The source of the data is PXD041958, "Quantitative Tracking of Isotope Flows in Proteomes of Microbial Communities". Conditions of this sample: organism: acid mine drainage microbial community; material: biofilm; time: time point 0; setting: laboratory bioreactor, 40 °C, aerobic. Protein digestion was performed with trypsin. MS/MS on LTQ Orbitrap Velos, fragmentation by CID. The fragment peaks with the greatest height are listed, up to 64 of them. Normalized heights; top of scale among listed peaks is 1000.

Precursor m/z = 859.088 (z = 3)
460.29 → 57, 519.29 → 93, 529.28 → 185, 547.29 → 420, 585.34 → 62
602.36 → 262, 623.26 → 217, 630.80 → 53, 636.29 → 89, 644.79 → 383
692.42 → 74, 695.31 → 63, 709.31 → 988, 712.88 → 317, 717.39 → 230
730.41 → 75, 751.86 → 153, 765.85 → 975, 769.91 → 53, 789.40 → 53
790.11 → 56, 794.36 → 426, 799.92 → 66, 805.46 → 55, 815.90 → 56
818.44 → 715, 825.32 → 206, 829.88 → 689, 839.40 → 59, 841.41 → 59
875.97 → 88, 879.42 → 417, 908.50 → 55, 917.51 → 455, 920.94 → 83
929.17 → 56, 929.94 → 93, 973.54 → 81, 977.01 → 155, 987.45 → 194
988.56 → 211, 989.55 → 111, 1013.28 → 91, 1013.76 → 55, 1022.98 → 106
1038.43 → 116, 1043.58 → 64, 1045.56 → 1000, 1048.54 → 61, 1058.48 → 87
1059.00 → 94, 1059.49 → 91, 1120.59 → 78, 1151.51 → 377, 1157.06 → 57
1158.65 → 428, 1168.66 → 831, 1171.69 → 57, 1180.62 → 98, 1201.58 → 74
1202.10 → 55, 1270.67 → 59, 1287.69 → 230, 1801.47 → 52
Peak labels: y4 460.29, y6 602.36, y7 717.39, y8 818.44, y9 917.51, y11 1045.56, y12 1158.65, y13 1287.69, y14^2+ 712.88, y17^2+ 875.97, y19^2+ 977.01, b5 623.26, b7 825.32, b9 1038.43, b10 1151.51, b11^2+ 644.79, b12^2+ 709.31, b13^2+ 765.85, b14^2+ 794.36, b15^2+ 829.88, b16^2+ 879.42, b17^2+ 929.94, b18^2+ 987.45, b19^2+ 1022.98, y6-NH3 585.34, y13-NH3 1270.67, b17-H2O^2+ 920.94
Rank 1: FRCTDSDNVLHELGAVTDAATLAR, 99%
Mods: none
Elemental formula: C108H175N33O38S
Theoretical neutral mass: 2574.2496 Da
Share of listed intensity explained: 70%
Precursor neutral mass: 2574.242 Da